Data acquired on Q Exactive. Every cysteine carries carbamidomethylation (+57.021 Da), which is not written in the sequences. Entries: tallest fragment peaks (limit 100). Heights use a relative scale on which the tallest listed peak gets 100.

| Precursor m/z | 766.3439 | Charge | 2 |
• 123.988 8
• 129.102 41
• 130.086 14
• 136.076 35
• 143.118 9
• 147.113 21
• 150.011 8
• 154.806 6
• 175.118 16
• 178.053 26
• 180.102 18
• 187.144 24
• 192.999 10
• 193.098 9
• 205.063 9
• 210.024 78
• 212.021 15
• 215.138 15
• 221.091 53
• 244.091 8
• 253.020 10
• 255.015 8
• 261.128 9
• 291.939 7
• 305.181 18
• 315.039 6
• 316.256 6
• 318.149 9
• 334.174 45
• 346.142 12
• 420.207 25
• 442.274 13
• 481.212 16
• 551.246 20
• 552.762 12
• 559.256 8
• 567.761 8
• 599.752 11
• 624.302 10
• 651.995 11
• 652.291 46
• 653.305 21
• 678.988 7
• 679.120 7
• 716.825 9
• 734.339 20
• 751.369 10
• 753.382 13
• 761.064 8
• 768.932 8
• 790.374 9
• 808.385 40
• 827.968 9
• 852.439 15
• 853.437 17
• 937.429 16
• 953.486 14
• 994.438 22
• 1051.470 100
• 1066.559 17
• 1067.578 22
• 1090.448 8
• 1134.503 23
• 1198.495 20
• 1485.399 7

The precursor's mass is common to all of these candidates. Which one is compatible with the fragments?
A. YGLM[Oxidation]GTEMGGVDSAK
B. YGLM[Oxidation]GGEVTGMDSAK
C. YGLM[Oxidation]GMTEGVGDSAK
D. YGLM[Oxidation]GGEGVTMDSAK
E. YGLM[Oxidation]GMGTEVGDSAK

Candidate D.

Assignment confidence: 99%
Ion assignments: y1-H2O = 129.102, y1-NH3 = 130.086, imm(Y) = 136.076, y1 = 147.113, a2 = 193.098, M[Oxidation]G internal = 205.063, b2 = 221.091, GGE internal = 244.091, LM[Oxidation] internal = 261.128, y3 = 305.181, GLM[Oxidation] internal = 318.149, b3 = 334.174, y4 = 420.207, b4 = 481.212, y5 = 551.246, y12-CH4SO++ = 567.761, y12++ = 599.752, y6 = 652.291, y6 13C = 653.305, y7-NH3 = 734.339, y7 = 751.369, y8-H2O = 790.374, y8 = 808.385, y9 = 937.429, y10 = 994.438, y11 = 1051.470, y12-CH4SO = 1134.503, y12 = 1198.495